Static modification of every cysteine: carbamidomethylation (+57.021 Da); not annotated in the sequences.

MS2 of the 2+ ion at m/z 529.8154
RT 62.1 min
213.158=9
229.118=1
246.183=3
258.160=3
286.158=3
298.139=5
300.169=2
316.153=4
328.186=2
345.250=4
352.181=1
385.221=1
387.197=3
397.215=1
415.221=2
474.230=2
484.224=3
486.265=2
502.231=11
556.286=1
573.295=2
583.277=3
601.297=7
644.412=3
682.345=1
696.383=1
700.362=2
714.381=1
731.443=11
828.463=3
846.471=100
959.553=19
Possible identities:
* VIDSIWVVK, 0.99
Modified residues: none
Chemical formula: C51H83N11O13
Theoretical neutral mass: 1057.6172 Da
Mass error: -0.9 ppm
Intensity explained: 79%
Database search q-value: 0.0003
Interpreted peaks: b2 = 213.158, ID internal = 229.118, y2 = 246.183, IW internal = 300.169, b3 = 328.186, y3 = 345.250, WVV internal = 385.221, b4 = 415.221, DSIW internal = 502.231, y5 = 644.412, b6 = 714.381, y6 = 731.443, y7-H2O = 828.463, y7 = 846.471, y8 = 959.553

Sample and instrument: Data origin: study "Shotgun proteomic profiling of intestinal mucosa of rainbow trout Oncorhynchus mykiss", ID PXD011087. Taxon: Oncorhynchus mykiss. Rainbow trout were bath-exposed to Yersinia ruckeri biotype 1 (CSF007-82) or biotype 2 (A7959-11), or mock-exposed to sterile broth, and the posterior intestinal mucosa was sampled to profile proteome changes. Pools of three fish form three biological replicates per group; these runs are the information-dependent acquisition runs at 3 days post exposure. Experimental condition: material: posterior intestinal mucosa; treatment: Yersinia ruckeri biotype 2 (A7959-11) bath exposure; time: 3 days post exposure; extract: FASP tryptic digest. Proteins were cut into peptides with trypsin. Instrument of acquisition: TripleTOF 5600.